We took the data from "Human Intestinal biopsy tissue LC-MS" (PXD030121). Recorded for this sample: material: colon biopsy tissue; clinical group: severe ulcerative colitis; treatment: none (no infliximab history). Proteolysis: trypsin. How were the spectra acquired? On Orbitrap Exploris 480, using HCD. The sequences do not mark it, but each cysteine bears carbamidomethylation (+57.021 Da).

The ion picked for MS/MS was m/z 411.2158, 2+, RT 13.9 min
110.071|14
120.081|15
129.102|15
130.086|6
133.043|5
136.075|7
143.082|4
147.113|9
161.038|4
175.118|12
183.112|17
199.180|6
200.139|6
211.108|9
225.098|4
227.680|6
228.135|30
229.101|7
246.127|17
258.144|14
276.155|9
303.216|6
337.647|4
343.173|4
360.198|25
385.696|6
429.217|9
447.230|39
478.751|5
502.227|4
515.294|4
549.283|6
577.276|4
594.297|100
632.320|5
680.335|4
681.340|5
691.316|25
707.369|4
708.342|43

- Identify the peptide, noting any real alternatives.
  1. LNFSGQR [99%]

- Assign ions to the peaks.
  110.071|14 unknown
120.081|15 Imm-F
129.102|15 unknown
130.086|6 unknown
133.043|5 unknown
136.075|7 unknown
143.082|4 unknown
147.113|9 unknown
161.038|4 unknown
175.118|12 y1
183.112|17 unknown
199.180|6 unknown
200.139|6 a2
211.108|9 b2-NH3
225.098|4 unknown
227.680|6 unknown
228.135|30 b2
229.101|7 unknown
246.127|17 unknown
258.144|14 unknown
276.155|9 unknown
303.216|6 unknown
337.647|4 unknown
343.173|4 y3-NH3
360.198|25 y3
385.696|6 unknown
429.217|9 y4-H2O
447.230|39 y4
478.751|5 unknown
502.227|4 b5-NH3
515.294|4 unknown
549.283|6 unknown
577.276|4 y5-NH3
594.297|100 y5
632.320|5 unknown
680.335|4 unknown
681.340|5 unknown
691.316|25 y6-NH3
707.369|4 unknown
708.342|43 y6